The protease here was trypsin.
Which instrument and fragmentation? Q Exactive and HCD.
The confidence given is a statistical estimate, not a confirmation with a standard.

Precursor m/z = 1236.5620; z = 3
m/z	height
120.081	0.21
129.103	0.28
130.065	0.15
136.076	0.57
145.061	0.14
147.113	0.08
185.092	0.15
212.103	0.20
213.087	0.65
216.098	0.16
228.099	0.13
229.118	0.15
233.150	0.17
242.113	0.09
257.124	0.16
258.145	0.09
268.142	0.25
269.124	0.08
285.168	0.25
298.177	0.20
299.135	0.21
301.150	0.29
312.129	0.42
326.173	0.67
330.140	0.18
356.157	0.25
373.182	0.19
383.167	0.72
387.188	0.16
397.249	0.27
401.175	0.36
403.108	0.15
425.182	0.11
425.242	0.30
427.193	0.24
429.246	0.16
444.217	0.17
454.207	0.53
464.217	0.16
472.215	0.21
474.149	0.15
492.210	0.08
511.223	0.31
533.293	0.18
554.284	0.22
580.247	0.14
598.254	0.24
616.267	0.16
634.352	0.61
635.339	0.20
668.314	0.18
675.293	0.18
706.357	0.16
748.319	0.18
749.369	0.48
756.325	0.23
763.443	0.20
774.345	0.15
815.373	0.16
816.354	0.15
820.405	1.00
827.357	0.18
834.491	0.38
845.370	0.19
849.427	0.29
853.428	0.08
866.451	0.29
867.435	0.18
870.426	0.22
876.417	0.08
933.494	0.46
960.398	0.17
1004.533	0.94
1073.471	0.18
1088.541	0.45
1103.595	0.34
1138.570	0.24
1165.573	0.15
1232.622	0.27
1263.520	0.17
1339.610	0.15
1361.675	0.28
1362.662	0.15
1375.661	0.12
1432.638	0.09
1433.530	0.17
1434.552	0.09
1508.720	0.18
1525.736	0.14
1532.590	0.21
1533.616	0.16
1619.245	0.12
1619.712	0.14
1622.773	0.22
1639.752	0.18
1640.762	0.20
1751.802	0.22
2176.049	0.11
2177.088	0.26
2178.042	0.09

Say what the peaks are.
m/z 147.11: y1
m/z 533.29: y4
m/z 634.35: y5
m/z 749.37: y6
m/z 820.41: y7
m/z 933.49: y8
m/z 1004.53: y9
m/z 1103.60: y10
m/z 1232.62: y11
m/z 1361.68: y12
m/z 1508.72: y13
m/z 1622.77: y14
m/z 1751.80: y15
m/z 876.42: y15++
m/z 2176.05: y19
m/z 1088.54: y19++
m/z 145.06: b2
m/z 216.10: b3
m/z 330.14: b5
m/z 401.18: b6
m/z 472.22: b7
m/z 616.27: b9
m/z 774.35: b11
m/z 845.37: b12
m/z 960.40: b13
m/z 1433.53: b18
m/z 1532.59: b19
m/z 129.10: y1-H2O
m/z 258.15: y2-H2O
m/z 387.19: y3-H2O
m/z 312.13: b5-H2O
m/z 383.17: b6-H2O
m/z 454.21: b7-H2O
m/z 511.22: b8-H2O
m/z 598.25: b9-H2O
m/z 756.33: b11-H2O
m/z 827.36: b12-H2O
m/z 373.18: a6
m/z 444.22: a7
m/z 185.09: PD-CO internal
m/z 213.09: PD internal
m/z 229.12: DL internal
m/z 257.12: AGGA internal
m/z 326.17: PDL internal
m/z 403.11: GDDD internal
m/z 425.24: VPDL internal
m/z 554.28: PDLVE internal
m/z 120.08: imm. F

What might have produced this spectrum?
  SGAGGAAGSSAADAGDDDVPDLVENFEEVAIADTKEEK: 99%